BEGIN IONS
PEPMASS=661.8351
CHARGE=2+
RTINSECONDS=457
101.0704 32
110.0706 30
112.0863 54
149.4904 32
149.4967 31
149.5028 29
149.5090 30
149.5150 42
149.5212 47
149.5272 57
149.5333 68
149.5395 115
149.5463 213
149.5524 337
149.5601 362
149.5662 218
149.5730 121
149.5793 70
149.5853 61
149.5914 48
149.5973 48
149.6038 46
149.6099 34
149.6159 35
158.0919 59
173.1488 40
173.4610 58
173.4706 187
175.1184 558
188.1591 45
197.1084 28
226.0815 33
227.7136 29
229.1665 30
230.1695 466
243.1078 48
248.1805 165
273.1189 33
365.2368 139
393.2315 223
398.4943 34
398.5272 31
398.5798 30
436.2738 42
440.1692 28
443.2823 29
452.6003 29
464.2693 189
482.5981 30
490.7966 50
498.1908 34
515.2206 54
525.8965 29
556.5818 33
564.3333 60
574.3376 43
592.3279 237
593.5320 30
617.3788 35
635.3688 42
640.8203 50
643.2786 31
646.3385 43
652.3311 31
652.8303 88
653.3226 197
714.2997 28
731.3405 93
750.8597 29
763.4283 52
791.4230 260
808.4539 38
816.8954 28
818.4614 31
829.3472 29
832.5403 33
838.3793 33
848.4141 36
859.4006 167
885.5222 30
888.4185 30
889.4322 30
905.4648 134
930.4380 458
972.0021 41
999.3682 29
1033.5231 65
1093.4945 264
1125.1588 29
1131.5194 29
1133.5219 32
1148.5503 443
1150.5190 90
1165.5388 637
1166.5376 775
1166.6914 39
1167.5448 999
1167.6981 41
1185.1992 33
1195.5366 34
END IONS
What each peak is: 101.0704 (imm(Q)), 112.0863 (imm(R-NH3)), 158.0919 (y1-NH3), 175.1184 (y1), 230.1695 (tag ion), 273.1189 (y2-NH3), 365.2368 (a1), 393.2315 (b1), 436.2738 (a2), 464.2693 (b2), 515.2206 (y4-NH3), 564.3333 (a3), 592.3279 (b3), 643.2786 (y5-NH3), 646.3385 (b4-NH3), 652.8303 (prec-H2O 2+), 653.3226 (prec-NH3 2+), 731.3405 (y6), 763.4283 (a5), 791.4230 (b5), 859.4006 (y7), 905.4648 (b6), 930.4380 (y8), 1033.5231 (b7), 1131.5194 (b8-NH3), 1148.5503 (b8)
What it could be:
1. [+229.1629]-YAQAQNQDR 99%
Modifications: a TMT 6/10/11-plex tag on the N-terminus
Formula: C52[13C]4H88N17[15N]O19
Matched intensity: 38%
Bonds covered: 7 of 8
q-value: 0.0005
Species: Chaetomium thermophilum
Measured neutral mass: 1321.656 Da
Stretches of unproven order: A4-Q5

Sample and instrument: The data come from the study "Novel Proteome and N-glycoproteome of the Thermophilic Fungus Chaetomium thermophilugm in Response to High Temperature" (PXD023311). Species: Thermochaetoides thermophila. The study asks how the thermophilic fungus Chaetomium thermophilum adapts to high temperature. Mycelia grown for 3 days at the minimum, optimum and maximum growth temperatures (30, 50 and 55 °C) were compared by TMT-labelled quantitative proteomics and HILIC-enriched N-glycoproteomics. Conditions of this sample: strain: CGMCC 3.17990; material: mycelium; medium: CCM medium; time: 3 days growth; temperature: 30, 50 and 55 °C mixed in one TMT set; fraction: 10. Protease: trypsin. Mass spectrometer Q Exactive Plus, fragmentation HCD.